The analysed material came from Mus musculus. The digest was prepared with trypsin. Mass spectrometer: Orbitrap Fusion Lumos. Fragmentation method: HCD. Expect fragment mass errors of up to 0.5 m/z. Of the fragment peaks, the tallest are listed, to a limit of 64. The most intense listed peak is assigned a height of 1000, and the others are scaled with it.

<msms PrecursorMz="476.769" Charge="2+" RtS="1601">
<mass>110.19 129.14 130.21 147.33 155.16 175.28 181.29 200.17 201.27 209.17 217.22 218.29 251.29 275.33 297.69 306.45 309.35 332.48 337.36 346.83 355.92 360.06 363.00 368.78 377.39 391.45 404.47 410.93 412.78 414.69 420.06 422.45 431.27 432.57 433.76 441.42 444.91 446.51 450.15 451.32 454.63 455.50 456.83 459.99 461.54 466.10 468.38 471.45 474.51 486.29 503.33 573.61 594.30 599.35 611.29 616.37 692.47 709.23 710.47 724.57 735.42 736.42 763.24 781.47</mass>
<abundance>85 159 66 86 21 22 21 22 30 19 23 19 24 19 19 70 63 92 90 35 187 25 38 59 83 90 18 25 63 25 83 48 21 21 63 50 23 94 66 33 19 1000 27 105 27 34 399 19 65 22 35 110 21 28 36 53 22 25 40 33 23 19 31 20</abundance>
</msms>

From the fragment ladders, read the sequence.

The uncharged mass of the precursor at m/z 476.769 (2+) is 951.523 Da.

Start at 19.018 (water plus a proton) and follow the y series from the C-terminus:
y1 147.33: +128.31 = K/Q
y ion 275.33: +128.00 = a gap that may be K/Q, or A + G (this step gives no order)
y ion 332.48: +57.15 = G
y ion 503.33: +170.85 = a gap that may be G + N (this step gives no order)
y ion 616.37: +113.04 = L/I
Remaining mass between the last y ion and MH+: 336.16 = a gap that this step does not resolve

b ions in order from the N-terminus, measured from a proton (1.007):
b ion 129.14: +128.13 = a gap that may be K/Q, or A + G (this step gives no order)
b ion 337.36: +208.22 = a gap that may be A + H (this step gives no order)
b ion 735.42: +398.06 = a gap that this step does not resolve
From the last b ion up to MH+ less water: 199.10 = a gap that may be A + K/Q (this step gives no order)

b 735.42 plus y 275.33 differs from the neutral mass plus two protons by 57.21 = G
b 735.42 plus y 147.33 differs from the neutral mass plus two protons by 70.79 = A

Putting the steps together: <128.13><208.22>L<170.85>GGA(K/Q). This is not a full sequence. Read L as L or I.

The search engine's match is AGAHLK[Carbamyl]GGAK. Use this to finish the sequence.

128.13 Da is AG, whose residues add up to 128.059.
208.22 Da is AH, whose residues add up to 208.096.
170.85 Da is K[Carbamyl], whose residues add up to 171.101.
Whole peptide: calculated 951.525 Da, measured 951.523.

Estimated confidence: 90%
Marked peaks: 147.33 y1+, 275.33 y3+, 332.48 y4+, 503.33 y5+, 616.37 y6+, 377.39 y7++, 129.14 b2+, 337.36 b4+, 735.42 b8+, 201.27 y2-NH3+, 110.19 H immonium